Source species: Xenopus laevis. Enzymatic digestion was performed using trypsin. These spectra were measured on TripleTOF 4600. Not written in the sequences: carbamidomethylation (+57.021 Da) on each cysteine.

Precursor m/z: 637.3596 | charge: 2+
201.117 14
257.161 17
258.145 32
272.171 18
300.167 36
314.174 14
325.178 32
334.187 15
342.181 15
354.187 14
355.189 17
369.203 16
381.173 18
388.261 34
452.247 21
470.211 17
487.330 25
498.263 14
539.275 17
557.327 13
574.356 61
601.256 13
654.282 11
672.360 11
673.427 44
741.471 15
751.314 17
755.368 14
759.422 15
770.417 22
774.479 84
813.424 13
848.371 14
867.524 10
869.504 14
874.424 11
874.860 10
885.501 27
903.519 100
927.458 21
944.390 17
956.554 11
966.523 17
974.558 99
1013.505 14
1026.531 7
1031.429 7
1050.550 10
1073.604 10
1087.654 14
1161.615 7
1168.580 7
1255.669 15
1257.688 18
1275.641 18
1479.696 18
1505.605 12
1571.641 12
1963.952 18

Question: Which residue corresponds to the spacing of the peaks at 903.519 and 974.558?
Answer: The residue mass of alanine (A) is 71.037, which matches the gap of 71.039.

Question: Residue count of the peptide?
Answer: 12 residues long.

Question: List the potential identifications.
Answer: ADLAETVSVLQK
Confidence in the match: 0.99
Other contenders: nothing close

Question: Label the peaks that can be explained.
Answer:
mz,ion
388.261,y3+
487.330,y4+
574.356,y5+
673.427,y6+
774.479,y7+
903.519,y8+
974.558,y9+
1087.654,y10+
257.161,y2-H2O+
258.145,y2-NH3+
557.327,y5-NH3+
885.501,y8-H2O+
956.554,y9-H2O+
314.174,internal LAE

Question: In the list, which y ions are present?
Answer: y3, y4, y5, y6, y7, y8, y9 and y10.

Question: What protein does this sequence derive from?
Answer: Cytoskeleton-associated protein 4 L homeolog (ckap4.L, Q566H9), residues 95 to 106 (not unique: other genes encoding it, 1).

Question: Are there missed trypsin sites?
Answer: No, none.

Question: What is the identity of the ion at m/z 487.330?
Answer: The ion observed at m/z 487.330 is y4+. It represents the last 4 residues (VLQK), charge 1+.